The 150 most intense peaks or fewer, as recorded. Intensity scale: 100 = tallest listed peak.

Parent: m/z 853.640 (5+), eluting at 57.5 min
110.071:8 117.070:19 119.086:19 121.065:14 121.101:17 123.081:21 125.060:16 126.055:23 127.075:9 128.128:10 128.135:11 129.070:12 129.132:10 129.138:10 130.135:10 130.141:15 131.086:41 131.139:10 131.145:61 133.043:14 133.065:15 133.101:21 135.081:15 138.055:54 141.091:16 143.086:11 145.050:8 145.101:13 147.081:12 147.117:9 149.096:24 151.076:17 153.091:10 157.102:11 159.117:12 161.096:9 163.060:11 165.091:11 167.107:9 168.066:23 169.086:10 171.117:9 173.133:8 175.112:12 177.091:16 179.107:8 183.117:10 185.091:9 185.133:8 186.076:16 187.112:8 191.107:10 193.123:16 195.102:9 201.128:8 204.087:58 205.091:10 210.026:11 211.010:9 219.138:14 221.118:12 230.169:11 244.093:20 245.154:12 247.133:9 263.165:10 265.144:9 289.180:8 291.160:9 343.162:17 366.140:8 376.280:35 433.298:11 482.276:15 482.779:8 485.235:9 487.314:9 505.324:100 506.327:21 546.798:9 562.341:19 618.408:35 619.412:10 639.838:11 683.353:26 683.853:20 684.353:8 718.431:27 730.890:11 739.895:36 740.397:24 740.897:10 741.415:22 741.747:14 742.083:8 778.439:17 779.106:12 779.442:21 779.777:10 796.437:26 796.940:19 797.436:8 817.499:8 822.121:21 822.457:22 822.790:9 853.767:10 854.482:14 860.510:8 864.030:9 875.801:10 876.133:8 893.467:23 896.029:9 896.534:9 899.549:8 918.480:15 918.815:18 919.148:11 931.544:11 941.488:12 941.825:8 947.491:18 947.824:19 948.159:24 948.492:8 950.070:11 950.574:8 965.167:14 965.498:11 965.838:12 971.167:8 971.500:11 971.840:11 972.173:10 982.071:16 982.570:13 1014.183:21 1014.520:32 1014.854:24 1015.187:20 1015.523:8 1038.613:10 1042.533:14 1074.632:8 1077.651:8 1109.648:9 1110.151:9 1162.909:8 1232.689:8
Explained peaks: y1+ +K[TMT6plex] = 376.280, y2+ +E = 505.324, y3+ +I = 618.408, y4+ +C[Carbamidomethyl] = 778.439, y5+ +D = 893.467, b4++ = 482.276, b5++ +E = 546.798, b6++ +W = 639.838, b7++ +S = 683.353, b8++ +I = 739.895, b9++ +I = 796.437, b13+++ = 741.415, b14+++ +I = 779.106, b15++ +E = 1232.689, b15+++ = 822.121, b17+++ +C[Carbamidomethyl]E = 918.480, b18+++ +S = 947.491, b19+++ +A = 971.167, b20+++ +E = 1014.183, b24+++ = 1162.909, y2-H2O+ = 487.314, b8-H2O++ = 730.890, Imm-C(cam) = 133.043, reporter = 128.128, reporter = 128.135, reporter = 129.132, reporter = 129.138, reporter = 130.135, reporter = 130.141, reporter = 131.139, reporter = 131.145, b4++ M+1 = 482.779, y2+ M+1 = 506.327, y3+ M+1 = 619.412, b7++ M+1 = 683.853, b7++ M+2 = 684.353, b8++ M+1 = 740.397, b8++ M+2 = 740.897, b13+++ M+1 = 741.747, b13+++ M+2 = 742.083, b14+++ M+1 = 779.442, b14+++ M+2 = 779.777, b9++ M+1 = 796.940, b9++ M+2 = 797.436, b15+++ M+1 = 822.457, b15+++ M+2 = 822.790, b17+++ M+1 = 918.815, b17+++ M+2 = 919.148, b18+++ M+1 = 947.824, b18+++ M+2 = 948.159, b18+++ M+3 = 948.492, b19+++ M+1 = 971.500, b19+++ M+2 = 971.840, b19+++ M+3 = 972.173, b20+++ M+1 = 1014.520, b20+++ M+2 = 1014.854, b20+++ M+3 = 1015.187
Top candidate: [TMT6plex]-TK[TMT6plex]C[Carbamidomethyl]DEWSIISEGK[TMT6plex]IEC[Carbamidomethyl]ESAETTEDC[Carbamidomethyl]IEK[TMT6plex], 0.99
PTMs: a TMT 6/10/11-plex tag on the N-terminus, a TMT 6/10/11-plex tag on K2, carbamidomethylation on C3, a TMT 6/10/11-plex tag on K13, carbamidomethylation on C16, carbamidomethylation on C25 and a TMT 6/10/11-plex tag on K28
Matched intensity: 46%

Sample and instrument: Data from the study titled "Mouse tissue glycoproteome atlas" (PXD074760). Species: Mus musculus. RIPA lysis, acetone precipitation, reduction/alkylation, trypsin digestion, TMT11plex labelling per tissue (5 male, 5 female, pooled reference), ZIC-HILIC glycopeptide enrichment; nanoLC on Aurora column, Orbitrap Exploris 240, positive DDA, stepped HCD for glycopeptides. The sample: strain: C57BL/6N; material: small intestine; extract: glycopeptide enriched (ZIC-HILIC); sex: 5 male and 5 female mice plus pooled reference in one TMT set. Enzymatic digestion was performed using trypsin. Spectra were recorded on Orbitrap Exploris 240 using HCD fragmentation.